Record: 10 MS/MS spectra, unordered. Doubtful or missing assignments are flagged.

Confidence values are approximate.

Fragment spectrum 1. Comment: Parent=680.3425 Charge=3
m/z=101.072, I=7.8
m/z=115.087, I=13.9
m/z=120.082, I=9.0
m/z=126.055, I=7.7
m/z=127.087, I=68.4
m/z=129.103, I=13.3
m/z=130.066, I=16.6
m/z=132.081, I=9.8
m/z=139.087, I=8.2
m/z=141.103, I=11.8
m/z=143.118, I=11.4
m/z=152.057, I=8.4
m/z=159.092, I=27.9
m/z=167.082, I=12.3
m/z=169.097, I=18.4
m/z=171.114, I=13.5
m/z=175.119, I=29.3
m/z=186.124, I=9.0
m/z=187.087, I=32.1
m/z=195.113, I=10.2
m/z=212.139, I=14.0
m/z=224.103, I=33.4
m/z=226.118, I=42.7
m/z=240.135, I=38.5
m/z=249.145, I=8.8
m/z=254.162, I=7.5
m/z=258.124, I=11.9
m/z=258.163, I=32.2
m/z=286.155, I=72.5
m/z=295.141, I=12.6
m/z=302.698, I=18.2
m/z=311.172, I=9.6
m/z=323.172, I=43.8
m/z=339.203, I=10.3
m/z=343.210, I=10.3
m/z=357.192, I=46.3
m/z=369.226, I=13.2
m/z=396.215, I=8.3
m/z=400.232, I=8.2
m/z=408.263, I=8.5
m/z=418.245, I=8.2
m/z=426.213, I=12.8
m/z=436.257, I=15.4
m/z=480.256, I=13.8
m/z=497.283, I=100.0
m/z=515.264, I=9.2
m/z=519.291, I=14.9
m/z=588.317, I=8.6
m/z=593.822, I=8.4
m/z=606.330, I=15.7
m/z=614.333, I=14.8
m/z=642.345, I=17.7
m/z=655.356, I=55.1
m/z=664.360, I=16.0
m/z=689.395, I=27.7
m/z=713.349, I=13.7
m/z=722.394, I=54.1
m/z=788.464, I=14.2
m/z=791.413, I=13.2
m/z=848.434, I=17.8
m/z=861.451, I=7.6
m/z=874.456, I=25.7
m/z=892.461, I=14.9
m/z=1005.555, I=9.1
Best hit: VWAVSAPPQLTS(+79.97)PQPGPAR
Assignment confidence: almost certain
Not ruled out: none
Mods: phosphorylation on S12; Calculated mass: 2038.0037 Da; Precursor mass error: +1.0 ppm; Cleavages seen: 8 of 18
Ion assignments:
* 101.072 = Q immonium
* 159.092 = W immonium
* 175.119 = y1
* 226.118 = GPA internal
* 249.145 = y5(2+)
* 258.163 = a2
* 286.155 = b2
* 323.172 = PPQ internal
* 339.203 = PQL internal
* 343.210 = y3
* 357.192 = b3
* 396.215 = y8-H3PO4(2+)
* 400.232 = y4
* 436.257 = PPQL internal
* 480.256 = y5-NH3
* 497.283 = y5
* 614.333 = b6
* 664.360 = y13-H3PO4(2+)
* 713.349 = y13(2+)
* 722.394 = y7
* 791.413 = y8-H3PO4
* 892.461 = y9-H3PO4
* 1005.555 = y10-H3PO4

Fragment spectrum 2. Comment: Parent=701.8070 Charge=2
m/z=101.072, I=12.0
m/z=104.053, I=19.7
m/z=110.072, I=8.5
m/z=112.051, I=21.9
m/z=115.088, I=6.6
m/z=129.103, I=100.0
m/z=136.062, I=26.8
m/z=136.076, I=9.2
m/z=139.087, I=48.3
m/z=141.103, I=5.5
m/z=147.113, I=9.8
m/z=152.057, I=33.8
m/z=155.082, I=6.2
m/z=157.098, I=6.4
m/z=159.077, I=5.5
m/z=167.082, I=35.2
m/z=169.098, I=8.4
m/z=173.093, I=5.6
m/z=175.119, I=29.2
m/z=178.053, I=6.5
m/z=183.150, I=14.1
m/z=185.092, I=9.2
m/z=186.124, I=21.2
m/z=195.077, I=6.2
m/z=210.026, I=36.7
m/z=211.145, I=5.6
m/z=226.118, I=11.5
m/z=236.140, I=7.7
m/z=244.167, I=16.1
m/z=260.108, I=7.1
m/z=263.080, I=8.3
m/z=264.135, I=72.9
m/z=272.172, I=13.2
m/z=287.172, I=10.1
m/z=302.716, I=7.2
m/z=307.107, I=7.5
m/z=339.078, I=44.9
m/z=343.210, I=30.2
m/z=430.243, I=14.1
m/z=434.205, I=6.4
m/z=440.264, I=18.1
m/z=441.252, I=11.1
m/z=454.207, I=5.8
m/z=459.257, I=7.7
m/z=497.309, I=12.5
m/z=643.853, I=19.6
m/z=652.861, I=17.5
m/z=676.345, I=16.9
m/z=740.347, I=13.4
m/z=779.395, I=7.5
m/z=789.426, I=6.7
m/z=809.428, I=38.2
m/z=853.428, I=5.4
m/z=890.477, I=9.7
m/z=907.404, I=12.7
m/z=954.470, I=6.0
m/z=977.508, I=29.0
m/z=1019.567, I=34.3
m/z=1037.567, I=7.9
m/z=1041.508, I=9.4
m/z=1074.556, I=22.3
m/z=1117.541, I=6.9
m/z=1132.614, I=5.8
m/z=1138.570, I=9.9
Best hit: S(+79.97)PPSTIYM(+15.99)PASR
Assignment confidence: almost certain
Not ruled out: none
Mods: phosphorylation on S1 and oxidation on M8; Calculated mass: 1401.6000 Da; Precursor mass error: -0.4 ppm; Cleavages seen: 7 of 11
Ion assignments:
* 104.053 = M immonium
* 136.076 = Y immonium
* 167.082 = b2-H3PO4
* 175.119 = y1
* 264.135 = b3-H3PO4
* 430.243 = y4
* 676.345 = y6-CH4SO
* 740.347 = y6
* 789.426 = y7-CH4SO
* 853.428 = y7
* 890.477 = y8-CH4SO
* 954.470 = y8
* 977.508 = y9-CH4SO
* 1041.508 = y9
* 1074.556 = y10-CH4SO
* 1138.570 = y10

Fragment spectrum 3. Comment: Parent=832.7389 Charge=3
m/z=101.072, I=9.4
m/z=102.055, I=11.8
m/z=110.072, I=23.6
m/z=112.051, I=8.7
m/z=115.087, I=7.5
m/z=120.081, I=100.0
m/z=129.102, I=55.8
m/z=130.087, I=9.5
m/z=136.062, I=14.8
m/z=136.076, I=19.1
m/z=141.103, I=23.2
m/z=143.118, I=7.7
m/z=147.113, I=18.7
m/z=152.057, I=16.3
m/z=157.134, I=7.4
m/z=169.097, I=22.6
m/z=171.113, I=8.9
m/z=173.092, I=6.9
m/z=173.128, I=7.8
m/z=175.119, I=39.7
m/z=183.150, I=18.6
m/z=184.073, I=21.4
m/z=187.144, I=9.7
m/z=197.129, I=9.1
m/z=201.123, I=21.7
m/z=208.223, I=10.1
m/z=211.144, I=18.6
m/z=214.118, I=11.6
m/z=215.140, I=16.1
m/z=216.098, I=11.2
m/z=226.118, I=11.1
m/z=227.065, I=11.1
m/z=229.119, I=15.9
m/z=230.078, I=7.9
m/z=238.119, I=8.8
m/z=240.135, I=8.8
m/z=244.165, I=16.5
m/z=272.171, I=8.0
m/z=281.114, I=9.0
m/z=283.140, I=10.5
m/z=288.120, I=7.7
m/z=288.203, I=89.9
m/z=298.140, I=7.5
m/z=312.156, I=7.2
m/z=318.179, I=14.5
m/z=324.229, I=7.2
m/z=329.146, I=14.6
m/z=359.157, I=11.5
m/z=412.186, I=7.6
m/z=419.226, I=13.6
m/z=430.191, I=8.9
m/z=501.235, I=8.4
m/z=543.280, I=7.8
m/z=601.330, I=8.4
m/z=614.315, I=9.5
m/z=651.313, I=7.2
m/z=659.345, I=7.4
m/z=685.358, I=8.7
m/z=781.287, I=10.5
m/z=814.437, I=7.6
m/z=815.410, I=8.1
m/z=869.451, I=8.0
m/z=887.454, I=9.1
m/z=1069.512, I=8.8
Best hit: ITDAAAAAVNDVTNALANTS(+79.97)LTGNK
Assignment confidence: more likely than not
Not ruled out: ITDAAAAAVNDVTNALANT(+79.97)SLTGNK [less likely]
The peaks do not settle the modification site.
Ion assignments under the best match:
* 129.102 = y1-H2O
* 130.087 = y1-NH3
* 147.113 = y1
* 187.144 = a2
* 197.129 = b2-H2O
* 215.140 = b2
* 312.156 = b3-H2O
* 318.179 = y3
* 419.226 = y4
* 543.280 = b6
* 601.330 = y6-H3PO4
* 614.315 = b7
* 685.358 = b8
* 887.454 = y9-H3PO4

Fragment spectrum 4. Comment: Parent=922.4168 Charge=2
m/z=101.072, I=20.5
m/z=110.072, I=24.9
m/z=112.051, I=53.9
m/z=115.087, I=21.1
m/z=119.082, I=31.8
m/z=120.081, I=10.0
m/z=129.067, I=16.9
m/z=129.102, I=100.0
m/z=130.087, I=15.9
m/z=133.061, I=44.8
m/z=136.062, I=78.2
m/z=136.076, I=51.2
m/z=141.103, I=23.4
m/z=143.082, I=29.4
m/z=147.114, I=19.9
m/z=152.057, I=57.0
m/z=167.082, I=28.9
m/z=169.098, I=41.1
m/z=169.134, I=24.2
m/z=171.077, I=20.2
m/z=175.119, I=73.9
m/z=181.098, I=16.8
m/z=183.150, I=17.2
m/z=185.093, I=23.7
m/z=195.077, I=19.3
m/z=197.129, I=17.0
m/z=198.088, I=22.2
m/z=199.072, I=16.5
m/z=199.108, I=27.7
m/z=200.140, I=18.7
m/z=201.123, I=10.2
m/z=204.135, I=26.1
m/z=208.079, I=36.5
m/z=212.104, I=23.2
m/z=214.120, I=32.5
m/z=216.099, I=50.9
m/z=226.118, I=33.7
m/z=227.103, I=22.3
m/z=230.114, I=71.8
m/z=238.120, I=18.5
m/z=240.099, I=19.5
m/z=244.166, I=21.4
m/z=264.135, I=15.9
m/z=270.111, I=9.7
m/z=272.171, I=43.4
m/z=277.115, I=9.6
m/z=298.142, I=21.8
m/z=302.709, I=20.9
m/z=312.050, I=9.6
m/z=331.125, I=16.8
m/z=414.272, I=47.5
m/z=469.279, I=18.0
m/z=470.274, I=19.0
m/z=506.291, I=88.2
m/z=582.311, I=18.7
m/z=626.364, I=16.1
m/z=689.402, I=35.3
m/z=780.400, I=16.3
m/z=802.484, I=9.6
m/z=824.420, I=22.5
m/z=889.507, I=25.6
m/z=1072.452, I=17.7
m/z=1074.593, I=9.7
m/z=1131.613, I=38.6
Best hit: S(+79.97)TSNNEGGQSLSATAAIR
Assignment confidence: more likely than not
Not ruled out: ST(+79.97)SNNEGGQSLSATAAIR [less likely]; STS(+79.97)NNEGGQSLSATAAIR [less likely]
The peaks do not settle the modification site.
Ion assignments under the best match:
* 101.072 = Q immonium
* 171.077 = b2-H3PO4
* 175.119 = y1
* 689.402 = y7
* 802.484 = y8
* 889.507 = y9
* 1074.593 = y11
* 1131.613 = y12

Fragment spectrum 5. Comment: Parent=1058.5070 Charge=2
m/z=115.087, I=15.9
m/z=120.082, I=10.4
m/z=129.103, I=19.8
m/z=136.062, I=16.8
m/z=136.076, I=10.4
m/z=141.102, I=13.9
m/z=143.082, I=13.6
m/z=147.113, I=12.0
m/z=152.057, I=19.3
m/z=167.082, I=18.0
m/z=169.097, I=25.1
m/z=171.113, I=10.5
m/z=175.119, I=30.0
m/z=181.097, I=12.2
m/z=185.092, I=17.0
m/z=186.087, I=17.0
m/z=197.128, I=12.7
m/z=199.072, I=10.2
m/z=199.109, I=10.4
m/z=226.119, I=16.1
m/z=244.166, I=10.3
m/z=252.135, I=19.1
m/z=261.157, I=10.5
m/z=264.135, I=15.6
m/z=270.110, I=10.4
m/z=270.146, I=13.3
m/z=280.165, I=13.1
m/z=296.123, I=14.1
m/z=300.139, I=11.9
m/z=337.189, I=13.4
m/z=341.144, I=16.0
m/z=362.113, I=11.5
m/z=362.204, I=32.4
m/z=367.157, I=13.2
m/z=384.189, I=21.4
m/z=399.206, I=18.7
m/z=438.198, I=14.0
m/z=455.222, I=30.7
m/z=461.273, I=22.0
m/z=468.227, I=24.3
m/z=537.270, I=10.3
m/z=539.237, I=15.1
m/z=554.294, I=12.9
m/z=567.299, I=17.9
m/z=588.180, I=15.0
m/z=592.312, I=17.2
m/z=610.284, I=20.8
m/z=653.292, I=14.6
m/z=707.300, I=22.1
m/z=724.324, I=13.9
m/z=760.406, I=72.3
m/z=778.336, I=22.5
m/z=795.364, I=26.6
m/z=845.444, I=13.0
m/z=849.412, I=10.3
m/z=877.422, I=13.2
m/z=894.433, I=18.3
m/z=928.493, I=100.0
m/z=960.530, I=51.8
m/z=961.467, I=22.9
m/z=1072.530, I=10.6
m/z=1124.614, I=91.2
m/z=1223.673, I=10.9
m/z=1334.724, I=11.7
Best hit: AAT(+79.97)DPTANAVPVPAPAMVTGGK
Assignment confidence: about even
Not ruled out: AATDPT(+79.97)ANAVPVPAPAMVTGGK [less likely]
The peaks do not settle the modification site.
Ion assignments under the best match:
* 115.087 = a2
* 129.103 = y1-H2O
* 141.102 = PA-CO internal
* 143.082 = b2
* 147.113 = y1
* 169.097 = PA internal
* 171.113 = AV internal
* 181.097 = PT-H2O internal
* 186.087 = AN internal
* 197.128 = VP internal
* 199.109 = PT internal
* 226.119 = b3-H3PO4
* 252.135 = PTA-H2O internal
* 261.157 = y3
* 270.146 = PTA internal
* 300.139 = PAM internal
* 337.189 = PAPA internal
* 341.144 = b4-H3PO4
* 362.204 = y4
* 384.189 = PTAN internal
* 399.206 = PAMV internal
* 438.198 = b5-H3PO4
* 455.222 = PTANA internal
* 461.273 = y5
* 468.227 = PAPAM internal
* 554.294 = y12-NH3(2+)
* 567.299 = PAPAMV internal
* 592.312 = y6
* 610.284 = b7-H3PO4
* 724.324 = b8-H3PO4
* 760.406 = y8
* 795.364 = b9-H3PO4
* 894.433 = b10-H3PO4
* 928.493 = y10
* 1124.614 = y12
* 1223.673 = y13

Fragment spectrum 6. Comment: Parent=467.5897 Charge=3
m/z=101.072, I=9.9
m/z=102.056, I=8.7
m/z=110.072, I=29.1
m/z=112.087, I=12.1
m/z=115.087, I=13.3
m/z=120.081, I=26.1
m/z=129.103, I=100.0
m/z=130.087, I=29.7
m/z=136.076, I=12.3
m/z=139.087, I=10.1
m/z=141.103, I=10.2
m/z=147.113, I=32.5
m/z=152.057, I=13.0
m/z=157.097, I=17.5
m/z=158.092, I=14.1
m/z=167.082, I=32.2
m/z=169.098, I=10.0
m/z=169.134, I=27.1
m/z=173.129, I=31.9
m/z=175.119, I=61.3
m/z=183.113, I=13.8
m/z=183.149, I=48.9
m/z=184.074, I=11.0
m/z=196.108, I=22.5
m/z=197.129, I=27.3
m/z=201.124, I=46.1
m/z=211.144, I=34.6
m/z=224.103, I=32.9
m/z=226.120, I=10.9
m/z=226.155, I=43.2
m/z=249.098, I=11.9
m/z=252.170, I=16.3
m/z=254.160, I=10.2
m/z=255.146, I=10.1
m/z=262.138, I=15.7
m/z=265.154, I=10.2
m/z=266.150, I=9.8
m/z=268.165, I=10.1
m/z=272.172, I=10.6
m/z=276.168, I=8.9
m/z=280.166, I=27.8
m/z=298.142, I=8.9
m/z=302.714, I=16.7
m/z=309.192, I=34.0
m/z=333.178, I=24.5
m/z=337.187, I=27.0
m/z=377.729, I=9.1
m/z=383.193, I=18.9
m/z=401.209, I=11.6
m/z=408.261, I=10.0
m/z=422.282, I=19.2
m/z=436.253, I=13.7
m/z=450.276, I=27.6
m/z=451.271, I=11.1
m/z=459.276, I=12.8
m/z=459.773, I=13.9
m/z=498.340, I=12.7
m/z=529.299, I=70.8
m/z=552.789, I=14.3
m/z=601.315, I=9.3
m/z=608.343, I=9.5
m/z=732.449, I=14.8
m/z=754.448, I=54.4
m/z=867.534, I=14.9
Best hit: VGS(+79.97)PIIPKPVADK
Assignment confidence: almost certain
Not ruled out: none
Mods: phosphorylation on S3; Calculated mass: 1399.7476 Da; Precursor mass error: -0.2 ppm; Cleavages seen: 7 of 12
Ion assignments:
* 129.103 = a2
* 130.087 = y1-NH3
* 139.087 = b2-H2O
* 147.113 = y1
* 157.097 = b2
* 226.120 = b3-H3PO4
* 262.138 = y2
* 265.154 = y5(2+)
* 268.165 = PVA internal
* 333.178 = y3
* 377.729 = y7(2+)
* 383.193 = PVAD internal
* 436.253 = b5-H3PO4
* 529.299 = y5
* 608.343 = PKPVAD internal
* 754.448 = y7
* 867.534 = y8

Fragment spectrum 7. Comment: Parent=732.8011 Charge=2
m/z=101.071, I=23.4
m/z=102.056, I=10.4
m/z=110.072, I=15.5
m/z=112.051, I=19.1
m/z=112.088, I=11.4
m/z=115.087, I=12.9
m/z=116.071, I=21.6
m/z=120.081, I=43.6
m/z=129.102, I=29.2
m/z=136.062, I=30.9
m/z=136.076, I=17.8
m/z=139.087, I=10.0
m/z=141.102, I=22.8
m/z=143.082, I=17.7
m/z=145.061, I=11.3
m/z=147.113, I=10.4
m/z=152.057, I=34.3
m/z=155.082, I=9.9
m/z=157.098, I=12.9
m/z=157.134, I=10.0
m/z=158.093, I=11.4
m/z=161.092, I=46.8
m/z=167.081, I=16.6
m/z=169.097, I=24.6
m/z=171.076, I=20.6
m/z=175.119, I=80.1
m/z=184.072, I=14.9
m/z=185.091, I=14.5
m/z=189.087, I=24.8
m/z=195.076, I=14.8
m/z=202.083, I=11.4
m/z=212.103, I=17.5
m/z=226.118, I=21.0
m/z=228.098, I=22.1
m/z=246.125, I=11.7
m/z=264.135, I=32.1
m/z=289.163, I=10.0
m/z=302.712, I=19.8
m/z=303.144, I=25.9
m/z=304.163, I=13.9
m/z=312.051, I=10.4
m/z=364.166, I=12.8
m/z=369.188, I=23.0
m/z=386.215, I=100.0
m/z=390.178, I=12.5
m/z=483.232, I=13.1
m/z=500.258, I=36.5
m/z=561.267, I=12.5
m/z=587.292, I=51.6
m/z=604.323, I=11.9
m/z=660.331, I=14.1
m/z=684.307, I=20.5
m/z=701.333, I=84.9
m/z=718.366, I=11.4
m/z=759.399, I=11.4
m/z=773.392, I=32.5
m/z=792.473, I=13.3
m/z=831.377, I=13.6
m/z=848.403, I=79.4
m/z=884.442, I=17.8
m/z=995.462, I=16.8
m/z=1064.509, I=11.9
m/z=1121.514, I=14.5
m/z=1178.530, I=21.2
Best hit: TSGGS(+79.97)FFNSNPNR
Assignment confidence: almost certain
Not ruled out: none
Mods: phosphorylation on S5; Calculated mass: 1463.5831 Da; Precursor mass error: +3.1 ppm; Cleavages seen: 9 of 12
Ion assignments:
* 112.088 = R-NH3 immonium
* 120.081 = F immonium
* 145.061 = SG internal
* 158.093 = y1-NH3
* 161.092 = a2
* 171.076 = b2-H2O
* 175.119 = y1
* 184.072 = NS-H2O internal
* 189.087 = b2
* 202.083 = NS internal
* 212.103 = NP internal
* 228.098 = b3-H2O
* 289.163 = y2
* 369.188 = y3-NH3
* 386.215 = y3
* 483.232 = y4-NH3
* 500.258 = y4
* 587.292 = y5
* 684.307 = y6-NH3
* 701.333 = y6
* 831.377 = y7-NH3
* 848.403 = y7
* 995.462 = y8
* 1121.514 = y10-H3PO4
* 1178.530 = y11-H3PO4

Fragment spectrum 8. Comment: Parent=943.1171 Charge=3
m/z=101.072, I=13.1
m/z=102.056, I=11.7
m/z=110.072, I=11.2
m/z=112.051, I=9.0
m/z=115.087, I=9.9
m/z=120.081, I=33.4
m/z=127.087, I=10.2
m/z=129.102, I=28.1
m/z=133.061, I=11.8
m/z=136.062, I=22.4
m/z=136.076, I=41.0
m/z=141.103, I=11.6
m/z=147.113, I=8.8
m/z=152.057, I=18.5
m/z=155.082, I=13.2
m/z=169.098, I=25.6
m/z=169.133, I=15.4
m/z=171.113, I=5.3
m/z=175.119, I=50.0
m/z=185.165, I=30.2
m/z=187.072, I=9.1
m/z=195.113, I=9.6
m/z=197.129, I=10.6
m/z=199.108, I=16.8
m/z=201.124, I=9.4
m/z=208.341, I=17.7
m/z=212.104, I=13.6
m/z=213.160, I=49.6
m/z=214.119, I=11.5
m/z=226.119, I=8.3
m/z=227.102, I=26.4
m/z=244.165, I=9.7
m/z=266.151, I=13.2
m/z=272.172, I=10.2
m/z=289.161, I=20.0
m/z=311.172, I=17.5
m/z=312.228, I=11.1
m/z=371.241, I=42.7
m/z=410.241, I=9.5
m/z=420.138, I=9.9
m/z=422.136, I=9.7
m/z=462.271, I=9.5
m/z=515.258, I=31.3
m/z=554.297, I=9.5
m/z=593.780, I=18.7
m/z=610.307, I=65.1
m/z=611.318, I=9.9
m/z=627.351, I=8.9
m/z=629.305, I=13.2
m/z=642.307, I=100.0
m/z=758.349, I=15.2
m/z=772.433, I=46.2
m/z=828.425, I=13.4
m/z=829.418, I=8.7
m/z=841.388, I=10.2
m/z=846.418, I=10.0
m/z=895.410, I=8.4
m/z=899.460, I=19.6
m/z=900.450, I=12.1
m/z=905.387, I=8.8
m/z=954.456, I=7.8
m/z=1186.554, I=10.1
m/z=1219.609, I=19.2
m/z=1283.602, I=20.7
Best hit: VLVANSGPVNVST(+79.97)PEPPALM(+15.99)ENPENR
Assignment confidence: about even
Not ruled out: VLVANS(+79.97)GPVNVSTPEPPALM(+15.99)ENPENR [less likely]; VLVANSGPVNVS(+79.97)TPEPPALM(+15.99)ENPENR [less likely]
The peaks do not settle the modification site.
Ion assignments under the best match:
* 102.056 = E immonium
* 175.119 = y1
* 185.165 = a2
* 213.160 = b2
* 266.151 = PPA internal
* 289.161 = y2
* 311.172 = PVN internal
* 312.228 = b3
* 410.241 = PVNV internal
* 515.258 = y4
* 593.780 = y10(2+)
* 610.307 = y11-CH4SO(2+)
* 629.305 = y5
* 642.307 = y11(2+)
* 758.349 = y6
* 905.387 = y7
* 1186.554 = y10
* 1219.609 = y11-CH4SO
* 1283.602 = y11

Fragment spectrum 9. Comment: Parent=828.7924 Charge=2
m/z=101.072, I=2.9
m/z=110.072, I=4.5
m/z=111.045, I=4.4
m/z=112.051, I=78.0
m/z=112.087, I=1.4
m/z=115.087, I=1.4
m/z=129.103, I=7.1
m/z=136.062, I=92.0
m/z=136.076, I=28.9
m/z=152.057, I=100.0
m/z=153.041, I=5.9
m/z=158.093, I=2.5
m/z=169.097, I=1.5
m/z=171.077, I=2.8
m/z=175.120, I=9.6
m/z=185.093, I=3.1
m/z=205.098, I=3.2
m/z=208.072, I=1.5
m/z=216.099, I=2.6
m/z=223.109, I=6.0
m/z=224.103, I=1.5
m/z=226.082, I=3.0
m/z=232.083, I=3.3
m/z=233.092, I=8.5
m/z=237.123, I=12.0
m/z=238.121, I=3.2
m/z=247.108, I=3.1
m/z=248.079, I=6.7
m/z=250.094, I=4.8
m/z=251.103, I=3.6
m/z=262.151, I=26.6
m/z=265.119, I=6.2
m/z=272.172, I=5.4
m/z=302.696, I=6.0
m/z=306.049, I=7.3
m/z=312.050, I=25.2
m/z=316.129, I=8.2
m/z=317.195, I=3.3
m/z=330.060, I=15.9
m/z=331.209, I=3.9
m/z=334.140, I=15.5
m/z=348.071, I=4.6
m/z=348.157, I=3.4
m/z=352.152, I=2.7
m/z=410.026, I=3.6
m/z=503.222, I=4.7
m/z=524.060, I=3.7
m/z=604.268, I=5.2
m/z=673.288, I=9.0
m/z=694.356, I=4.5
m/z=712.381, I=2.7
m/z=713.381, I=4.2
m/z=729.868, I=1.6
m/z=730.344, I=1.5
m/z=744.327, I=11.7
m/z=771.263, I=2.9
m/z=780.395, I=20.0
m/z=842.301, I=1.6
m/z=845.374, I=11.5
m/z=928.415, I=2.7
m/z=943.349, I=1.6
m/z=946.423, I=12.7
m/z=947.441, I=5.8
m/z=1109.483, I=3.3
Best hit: YSTYTTAS(+79.97)TGS(+79.97)DSR
Assignment confidence: more likely than not
Not ruled out: YSTYTT(+79.97)ASTGS(+79.97)DSR [less likely]
The peaks do not settle the modification site.
Ion assignments under the best match:
* 112.087 = R-NH3 immonium
* 136.076 = Y immonium
* 158.093 = y1-NH3
* 175.120 = y1
* 223.109 = a2
* 233.092 = b2-H2O
* 251.103 = b2
* 262.151 = y2
* 334.140 = b3-H2O
* 352.152 = b3
* 503.222 = y5-H3PO4
* 604.268 = y6-H3PO4
* 771.263 = y7-H3PO4
* 842.301 = y8-H3PO4
* 943.349 = y9-H3PO4

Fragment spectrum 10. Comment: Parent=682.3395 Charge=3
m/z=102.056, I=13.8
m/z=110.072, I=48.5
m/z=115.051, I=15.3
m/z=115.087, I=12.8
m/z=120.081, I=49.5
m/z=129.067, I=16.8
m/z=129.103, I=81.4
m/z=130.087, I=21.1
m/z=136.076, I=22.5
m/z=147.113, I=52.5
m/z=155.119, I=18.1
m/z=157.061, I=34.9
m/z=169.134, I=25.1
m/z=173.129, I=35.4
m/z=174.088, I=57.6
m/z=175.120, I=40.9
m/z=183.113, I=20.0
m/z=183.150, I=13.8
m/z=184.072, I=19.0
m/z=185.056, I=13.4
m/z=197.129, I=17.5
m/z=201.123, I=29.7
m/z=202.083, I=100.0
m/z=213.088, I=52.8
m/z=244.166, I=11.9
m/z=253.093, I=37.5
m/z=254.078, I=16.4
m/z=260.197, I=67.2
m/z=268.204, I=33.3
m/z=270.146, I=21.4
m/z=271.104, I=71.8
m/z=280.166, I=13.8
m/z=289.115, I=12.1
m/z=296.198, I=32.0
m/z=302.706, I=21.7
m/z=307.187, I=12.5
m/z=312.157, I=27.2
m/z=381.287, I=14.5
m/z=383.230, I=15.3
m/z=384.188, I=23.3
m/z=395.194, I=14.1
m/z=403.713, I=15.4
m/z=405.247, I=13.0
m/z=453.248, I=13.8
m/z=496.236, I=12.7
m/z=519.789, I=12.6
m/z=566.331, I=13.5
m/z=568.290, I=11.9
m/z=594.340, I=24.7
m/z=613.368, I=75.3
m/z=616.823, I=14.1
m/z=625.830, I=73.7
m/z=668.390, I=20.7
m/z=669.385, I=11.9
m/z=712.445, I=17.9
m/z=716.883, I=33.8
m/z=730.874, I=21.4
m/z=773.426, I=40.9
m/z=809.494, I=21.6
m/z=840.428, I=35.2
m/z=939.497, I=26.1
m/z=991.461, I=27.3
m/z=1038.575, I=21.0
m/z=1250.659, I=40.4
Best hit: NSSLLS(+79.97)LPDVVGDRHDLK
Assignment confidence: almost certain
Not ruled out: none
Mods: phosphorylation on S6; Calculated mass: 2043.9990 Da; Precursor mass error: -1.2 ppm; Cleavages seen: 9 of 17
Ion assignments:
* 110.072 = H immonium
* 129.103 = y1-H2O
* 130.087 = y1-NH3
* 147.113 = y1
* 173.129 = SL-CO internal
* 174.088 = a2
* 183.113 = SL-H2O internal
* 184.072 = b2-H2O
* 185.056 = b2-NH3
* 201.123 = SL internal
* 202.083 = b2
* 213.088 = PD internal
* 253.093 = HD internal
* 260.197 = y2
* 271.104 = b3-H2O
* 289.115 = b3
* 312.157 = PDV internal
* 384.188 = b4-H2O
* 519.789 = y9(2+)
* 568.290 = y10-H2O(2+)
* 616.823 = y11-H2O(2+)
* 625.830 = y11(2+)
* 668.390 = y5
* 716.883 = y13-H3PO4(2+)
* 773.426 = y14-H3PO4(2+)
* 840.428 = y7
* 939.497 = y8
* 1038.575 = y9
* 1250.659 = y11

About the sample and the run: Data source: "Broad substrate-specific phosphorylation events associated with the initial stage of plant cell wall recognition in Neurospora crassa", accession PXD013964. Sample: Neurospora crassa. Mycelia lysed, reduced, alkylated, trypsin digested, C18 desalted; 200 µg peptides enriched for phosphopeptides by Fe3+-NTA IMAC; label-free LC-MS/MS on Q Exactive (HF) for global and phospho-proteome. Protease: trypsin.